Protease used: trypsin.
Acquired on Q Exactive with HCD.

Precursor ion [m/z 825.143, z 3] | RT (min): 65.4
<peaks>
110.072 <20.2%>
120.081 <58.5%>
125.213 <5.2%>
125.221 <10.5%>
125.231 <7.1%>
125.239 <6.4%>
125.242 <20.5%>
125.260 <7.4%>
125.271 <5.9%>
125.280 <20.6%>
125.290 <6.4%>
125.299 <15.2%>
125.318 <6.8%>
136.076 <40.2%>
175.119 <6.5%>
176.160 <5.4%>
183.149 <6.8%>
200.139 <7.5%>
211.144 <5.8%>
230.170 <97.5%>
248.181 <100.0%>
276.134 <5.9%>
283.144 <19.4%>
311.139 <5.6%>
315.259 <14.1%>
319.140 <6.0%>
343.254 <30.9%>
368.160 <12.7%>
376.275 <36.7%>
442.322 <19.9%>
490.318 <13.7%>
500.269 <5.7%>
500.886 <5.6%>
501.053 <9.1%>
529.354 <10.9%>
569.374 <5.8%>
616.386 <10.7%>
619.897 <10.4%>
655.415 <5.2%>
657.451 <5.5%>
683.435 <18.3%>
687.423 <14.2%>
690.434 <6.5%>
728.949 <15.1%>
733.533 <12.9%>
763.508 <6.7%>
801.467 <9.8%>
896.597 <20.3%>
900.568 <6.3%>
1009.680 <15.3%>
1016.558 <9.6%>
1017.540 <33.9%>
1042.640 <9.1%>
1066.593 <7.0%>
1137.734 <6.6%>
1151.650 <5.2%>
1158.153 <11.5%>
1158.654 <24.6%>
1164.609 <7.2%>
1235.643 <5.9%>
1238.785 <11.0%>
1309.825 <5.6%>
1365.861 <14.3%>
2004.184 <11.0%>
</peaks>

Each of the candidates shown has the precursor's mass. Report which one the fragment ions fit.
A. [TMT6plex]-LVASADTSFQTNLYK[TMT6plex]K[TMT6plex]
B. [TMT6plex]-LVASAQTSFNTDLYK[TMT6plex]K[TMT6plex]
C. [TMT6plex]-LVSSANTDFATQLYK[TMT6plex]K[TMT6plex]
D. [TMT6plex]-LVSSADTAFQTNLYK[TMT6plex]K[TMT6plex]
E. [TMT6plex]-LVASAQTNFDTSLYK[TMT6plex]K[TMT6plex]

C ([TMT6plex]-LVSSANTDFATQLYK[TMT6plex]K[TMT6plex]). The counts of b and y ions that match are 7 for A, 7 for B, 21 for C, 10 for D and 7 for E.

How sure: fairly confident
Peaks accounted for: y1 at 376.28, y2 at 733.53, y3 at 896.60, y4 at 1009.68, y5 at 1137.73, y5 2+ at 569.37, y6 at 1238.79, y6 2+ at 619.90, y7 at 1309.83, y7 2+ at 655.42, y8 2+ at 728.95, y14 2+ at 1016.56, b1 at 343.25, b2 at 442.32, b3 at 529.35, b4 at 616.39, b5 at 687.42, b6 at 801.47, b8 at 1017.54, b9 at 1164.61, b10 at 1235.64, a1 at 315.26, Imm-F at 120.08, Imm-Y at 136.08, cleaved tag at 230.17